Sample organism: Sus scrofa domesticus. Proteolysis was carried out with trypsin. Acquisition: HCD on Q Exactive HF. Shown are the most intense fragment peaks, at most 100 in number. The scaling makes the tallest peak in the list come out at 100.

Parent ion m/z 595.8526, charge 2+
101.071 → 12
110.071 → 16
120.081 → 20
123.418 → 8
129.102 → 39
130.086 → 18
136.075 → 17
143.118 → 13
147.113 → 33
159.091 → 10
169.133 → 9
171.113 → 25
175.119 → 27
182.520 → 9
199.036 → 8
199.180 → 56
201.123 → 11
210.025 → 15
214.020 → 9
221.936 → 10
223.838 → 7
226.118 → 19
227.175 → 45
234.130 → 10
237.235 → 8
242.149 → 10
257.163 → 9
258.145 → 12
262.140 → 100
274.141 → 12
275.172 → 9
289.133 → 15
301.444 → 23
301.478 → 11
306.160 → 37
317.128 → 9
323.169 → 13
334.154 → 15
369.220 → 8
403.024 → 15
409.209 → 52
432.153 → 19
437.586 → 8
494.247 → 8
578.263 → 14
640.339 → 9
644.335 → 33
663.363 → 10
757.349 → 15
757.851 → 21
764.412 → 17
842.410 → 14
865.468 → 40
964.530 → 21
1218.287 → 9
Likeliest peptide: LLVTTSTSLQK (confident)
Precursor mass error: -1.0 ppm; Intensity explained: 31%; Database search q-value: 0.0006; Neutral mass: 1189.691 Da; Residues whose order the peaks leave open: S6-L9
Peak labels: 147.113 = y1; 275.172 = y2; 663.363 = y6; 764.412 = y7; 865.468 = y8; 964.530 = y9; 227.175 = b2; 129.102 = y1-H2O; 130.086 = y1-NH3; 257.163 = y2-H2O; 258.145 = y2-NH3; 199.180 = a2; 101.071 = immonium Q